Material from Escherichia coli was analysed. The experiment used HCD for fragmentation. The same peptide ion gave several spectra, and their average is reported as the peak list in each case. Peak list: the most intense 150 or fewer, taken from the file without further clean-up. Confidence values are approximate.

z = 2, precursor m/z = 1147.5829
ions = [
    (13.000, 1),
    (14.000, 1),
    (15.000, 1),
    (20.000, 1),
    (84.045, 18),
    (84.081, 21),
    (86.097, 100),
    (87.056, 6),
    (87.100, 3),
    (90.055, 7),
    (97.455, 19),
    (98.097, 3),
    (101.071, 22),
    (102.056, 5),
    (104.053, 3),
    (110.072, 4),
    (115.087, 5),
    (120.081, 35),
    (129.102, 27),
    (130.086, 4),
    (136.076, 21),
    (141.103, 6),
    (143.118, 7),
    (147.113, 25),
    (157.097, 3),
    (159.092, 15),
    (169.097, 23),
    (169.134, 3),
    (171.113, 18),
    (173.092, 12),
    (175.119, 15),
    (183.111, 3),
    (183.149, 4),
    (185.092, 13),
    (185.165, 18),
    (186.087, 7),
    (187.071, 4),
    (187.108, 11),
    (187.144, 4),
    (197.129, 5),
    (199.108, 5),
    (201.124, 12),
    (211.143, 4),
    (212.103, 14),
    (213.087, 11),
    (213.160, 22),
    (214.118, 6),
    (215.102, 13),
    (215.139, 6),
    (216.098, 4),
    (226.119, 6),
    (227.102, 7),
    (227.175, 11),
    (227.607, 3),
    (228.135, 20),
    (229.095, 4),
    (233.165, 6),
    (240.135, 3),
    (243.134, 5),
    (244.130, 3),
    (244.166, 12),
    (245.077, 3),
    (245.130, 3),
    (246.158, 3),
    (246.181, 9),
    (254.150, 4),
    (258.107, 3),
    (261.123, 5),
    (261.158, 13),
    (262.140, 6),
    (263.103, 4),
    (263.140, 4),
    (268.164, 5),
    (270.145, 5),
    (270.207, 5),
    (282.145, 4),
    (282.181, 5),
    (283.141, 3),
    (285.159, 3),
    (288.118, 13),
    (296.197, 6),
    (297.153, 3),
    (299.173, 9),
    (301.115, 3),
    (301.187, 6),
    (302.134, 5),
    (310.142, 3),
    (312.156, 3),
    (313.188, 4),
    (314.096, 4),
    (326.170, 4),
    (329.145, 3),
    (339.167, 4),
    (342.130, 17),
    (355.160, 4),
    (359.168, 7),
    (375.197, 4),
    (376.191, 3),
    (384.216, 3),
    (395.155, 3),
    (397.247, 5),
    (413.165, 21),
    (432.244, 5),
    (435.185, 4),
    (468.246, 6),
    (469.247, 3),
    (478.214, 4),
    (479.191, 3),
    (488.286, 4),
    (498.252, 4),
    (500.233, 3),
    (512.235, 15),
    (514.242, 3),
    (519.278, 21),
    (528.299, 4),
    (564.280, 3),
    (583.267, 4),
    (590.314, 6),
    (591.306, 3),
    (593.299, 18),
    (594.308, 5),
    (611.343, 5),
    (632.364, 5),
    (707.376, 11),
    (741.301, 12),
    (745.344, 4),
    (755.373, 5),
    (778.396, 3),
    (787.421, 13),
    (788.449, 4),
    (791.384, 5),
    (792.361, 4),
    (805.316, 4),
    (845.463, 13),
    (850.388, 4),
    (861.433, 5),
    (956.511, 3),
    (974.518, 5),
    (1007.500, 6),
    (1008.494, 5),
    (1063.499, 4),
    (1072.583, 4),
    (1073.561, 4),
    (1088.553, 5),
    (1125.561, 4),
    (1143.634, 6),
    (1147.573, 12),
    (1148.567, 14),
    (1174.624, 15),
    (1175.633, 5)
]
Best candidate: IVTTPAYM[Oxidation]LAQN[Deamidated]IAEAASGIDK, probability 0.85
Modifications: oxidation on M8 and deamidation on N12
Formula: C100H164N24O35S
Theoretical neutral mass: 2293.1512 Da
From protein: Glyoxalase ElbB (elbB, P0ABU5)
Taxon: Escherichia coli
Residues whose order the peaks leave open: I1-V2, T3-N12, A14-A16, G19-I20
Ions assigned:
147.113	y1
262.140	y2
432.244	y4
519.278	y5
590.314	y6
861.433	y9
974.518	y10
213.160	b2
129.102	y1-H2O
130.086	y1-NH3
244.130	y2-H2O
956.511	y10-H2O
296.197	b3-H2O
397.247	b4-H2O
185.165	a2
1147.573	precursor²⁺
216.098	internal-ASG
270.145	internal-TPA
313.188	internal-LAQ
479.191	internal-PAYM[Oxidation]
84.045	Imm-E-H2O
84.081	Imm-K-NH3
86.097	Imm-L/I
101.071	Imm-Q
102.056	Imm-E
104.053	Imm-M
136.076	Imm-Y
87.100	Imm-L/I+i